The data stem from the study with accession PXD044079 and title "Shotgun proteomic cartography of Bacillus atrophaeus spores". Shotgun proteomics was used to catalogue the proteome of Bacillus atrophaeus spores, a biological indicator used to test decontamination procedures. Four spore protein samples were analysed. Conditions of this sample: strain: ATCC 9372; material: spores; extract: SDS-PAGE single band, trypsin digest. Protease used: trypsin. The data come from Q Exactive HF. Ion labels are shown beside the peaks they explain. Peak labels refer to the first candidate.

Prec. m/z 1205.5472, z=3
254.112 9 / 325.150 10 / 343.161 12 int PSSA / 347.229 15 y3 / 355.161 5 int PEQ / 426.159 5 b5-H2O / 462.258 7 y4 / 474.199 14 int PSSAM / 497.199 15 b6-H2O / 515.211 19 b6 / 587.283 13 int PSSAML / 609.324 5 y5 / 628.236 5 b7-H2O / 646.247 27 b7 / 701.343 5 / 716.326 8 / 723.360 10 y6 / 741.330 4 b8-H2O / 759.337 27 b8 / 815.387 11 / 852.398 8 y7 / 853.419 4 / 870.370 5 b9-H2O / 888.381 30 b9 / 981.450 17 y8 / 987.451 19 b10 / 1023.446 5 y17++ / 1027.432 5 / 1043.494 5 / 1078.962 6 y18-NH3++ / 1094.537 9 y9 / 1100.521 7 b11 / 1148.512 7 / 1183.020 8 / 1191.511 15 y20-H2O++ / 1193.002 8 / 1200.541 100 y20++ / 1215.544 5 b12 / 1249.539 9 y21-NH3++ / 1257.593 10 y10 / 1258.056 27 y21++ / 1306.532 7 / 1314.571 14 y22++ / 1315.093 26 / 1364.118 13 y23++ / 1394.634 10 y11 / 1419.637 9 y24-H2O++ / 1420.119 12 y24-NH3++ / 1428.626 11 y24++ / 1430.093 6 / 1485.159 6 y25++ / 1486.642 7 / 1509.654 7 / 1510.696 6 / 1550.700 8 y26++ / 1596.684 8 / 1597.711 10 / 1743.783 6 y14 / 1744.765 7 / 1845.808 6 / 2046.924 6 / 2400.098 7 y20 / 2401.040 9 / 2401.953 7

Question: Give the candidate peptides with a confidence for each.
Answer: GDPSSAMLEVLDPEQNSTFSDHYIEENFDLSK (almost certain)

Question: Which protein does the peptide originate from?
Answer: Lon protease (lon, A0ABM5LZH6), residues 432 to 463.

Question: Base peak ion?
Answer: It is y20++ at m/z 1200.541: the last 20 residues (PEQNSTFSDHYIEENFDLSK), charge 2+.